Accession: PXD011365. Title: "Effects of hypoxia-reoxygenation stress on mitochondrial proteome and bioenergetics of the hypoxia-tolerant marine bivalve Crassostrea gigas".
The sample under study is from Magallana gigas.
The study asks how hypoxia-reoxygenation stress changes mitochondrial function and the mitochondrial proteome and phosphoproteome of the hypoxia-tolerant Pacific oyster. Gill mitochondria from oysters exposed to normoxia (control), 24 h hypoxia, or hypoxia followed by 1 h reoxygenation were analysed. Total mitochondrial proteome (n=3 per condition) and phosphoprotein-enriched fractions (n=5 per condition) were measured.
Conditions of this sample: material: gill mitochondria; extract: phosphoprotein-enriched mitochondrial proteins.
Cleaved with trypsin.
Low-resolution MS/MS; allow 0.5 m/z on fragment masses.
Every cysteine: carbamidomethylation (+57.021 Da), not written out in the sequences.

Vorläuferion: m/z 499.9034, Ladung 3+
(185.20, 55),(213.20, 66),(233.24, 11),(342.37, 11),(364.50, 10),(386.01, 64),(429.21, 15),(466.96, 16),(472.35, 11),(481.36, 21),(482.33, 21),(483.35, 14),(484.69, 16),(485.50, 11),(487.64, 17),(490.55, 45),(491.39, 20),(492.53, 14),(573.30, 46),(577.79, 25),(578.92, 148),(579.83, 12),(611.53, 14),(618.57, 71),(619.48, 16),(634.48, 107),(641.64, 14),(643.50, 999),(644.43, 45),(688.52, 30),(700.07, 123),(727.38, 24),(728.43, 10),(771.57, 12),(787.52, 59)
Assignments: 578.92 (y9++), 643.50 (y10++), 700.07 (y11++), 213.20 (b2), 481.36 (y3-NH3), 634.48 (y10-H2O++), 185.20 (a2)
Putative peptide: VLEGDEELDHWR (highly likely)
Modifications: none | Error: -0.8 ppm | Intensity explained: 69% | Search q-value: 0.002 | Protein: Uncharacterized protein (A0A8W8L151) | Residues: 328-339 | Stretches of unproven order: G4-R12